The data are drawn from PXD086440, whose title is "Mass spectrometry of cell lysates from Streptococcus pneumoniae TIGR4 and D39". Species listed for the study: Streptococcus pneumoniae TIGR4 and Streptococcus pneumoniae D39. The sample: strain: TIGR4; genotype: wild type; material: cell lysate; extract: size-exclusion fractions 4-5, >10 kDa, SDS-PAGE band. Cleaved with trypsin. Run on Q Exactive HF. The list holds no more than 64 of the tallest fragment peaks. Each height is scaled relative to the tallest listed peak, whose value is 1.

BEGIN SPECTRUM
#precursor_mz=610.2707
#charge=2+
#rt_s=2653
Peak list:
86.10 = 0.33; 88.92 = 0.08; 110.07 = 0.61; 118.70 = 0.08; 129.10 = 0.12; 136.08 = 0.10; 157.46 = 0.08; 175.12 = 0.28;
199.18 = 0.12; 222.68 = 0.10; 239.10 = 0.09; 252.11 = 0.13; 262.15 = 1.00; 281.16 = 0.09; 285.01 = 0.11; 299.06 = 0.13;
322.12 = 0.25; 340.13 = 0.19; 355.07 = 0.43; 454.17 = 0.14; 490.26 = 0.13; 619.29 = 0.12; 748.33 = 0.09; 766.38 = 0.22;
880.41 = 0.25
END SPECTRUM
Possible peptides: {"SDHNFELDSR": "99%"}
PTMs: none
Formula: C50H74N16O20
Explained intensity: 67%
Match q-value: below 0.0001
From protein: Probable tRNA sulfurtransferase (thiI, Q04L36)
Protein positions: 113-122
Taxon: Streptococcus pneumoniae
Measured neutral mass: 1218.527 Da
Order not shown by the fragments: S1-H3, F5-E6, L7-D8
Matched peaks:
m/z 262.15: y2
m/z 110.07: imm(H)
m/z 86.10: imm(L/I)
m/z 175.12: y1
m/z 322.12: b3-H2O
m/z 880.41: y7
m/z 766.38: y6
m/z 340.13: b3
m/z 454.17: b4
m/z 490.26: y4
m/z 252.11: int. HN